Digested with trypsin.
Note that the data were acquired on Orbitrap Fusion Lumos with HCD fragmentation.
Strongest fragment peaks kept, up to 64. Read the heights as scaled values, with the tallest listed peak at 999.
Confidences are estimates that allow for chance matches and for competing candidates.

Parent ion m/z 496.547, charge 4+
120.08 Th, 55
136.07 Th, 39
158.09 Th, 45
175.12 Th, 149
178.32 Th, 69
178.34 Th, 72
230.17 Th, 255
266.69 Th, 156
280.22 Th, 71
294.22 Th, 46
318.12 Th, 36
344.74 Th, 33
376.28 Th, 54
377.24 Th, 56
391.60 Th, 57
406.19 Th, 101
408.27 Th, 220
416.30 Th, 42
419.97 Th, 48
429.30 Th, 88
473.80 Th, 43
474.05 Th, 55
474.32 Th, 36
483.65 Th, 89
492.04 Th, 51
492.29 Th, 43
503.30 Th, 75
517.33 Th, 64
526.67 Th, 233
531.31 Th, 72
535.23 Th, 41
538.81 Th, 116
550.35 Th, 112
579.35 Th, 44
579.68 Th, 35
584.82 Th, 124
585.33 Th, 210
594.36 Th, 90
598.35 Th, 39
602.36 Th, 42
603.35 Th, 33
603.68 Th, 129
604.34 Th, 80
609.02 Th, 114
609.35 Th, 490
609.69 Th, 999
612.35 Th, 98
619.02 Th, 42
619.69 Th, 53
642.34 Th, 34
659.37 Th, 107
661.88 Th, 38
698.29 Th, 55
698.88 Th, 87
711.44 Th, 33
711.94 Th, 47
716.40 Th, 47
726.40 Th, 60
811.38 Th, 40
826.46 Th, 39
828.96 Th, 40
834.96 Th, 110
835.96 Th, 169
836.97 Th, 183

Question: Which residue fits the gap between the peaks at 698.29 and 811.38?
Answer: gap=113.09; residue=leucine or isoleucine (L/I); residue mass=113.08

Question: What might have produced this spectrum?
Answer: [TMT6plex]-K[TMT6plex]LDK[TMT6plex]LYEAC[Carbamidomethyl]R, confident, 99%

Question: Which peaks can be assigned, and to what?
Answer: 175.12: y1+; 406.19: y3+; 535.23: y4+; 698.29: y5+; 811.38: y6+; 584.82: y7++; 642.34: y8++; 698.88: y9++; 294.22: b1++; 408.27: b3++; 391.60: b4+++; 429.30: b5+++; 483.65: b6+++; 526.67: b7+++; 550.35: b8+++; 603.68: b9+++; 158.09: y1-NH3+; 318.12: y2-NH3+; 492.04: precursor-H2O++++; 492.29: precursor-NH3++++; 136.07: Y immonium; 230.17: intact tag

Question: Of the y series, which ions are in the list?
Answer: y1, y3, y4, y5, y6, y7, y8 and y9.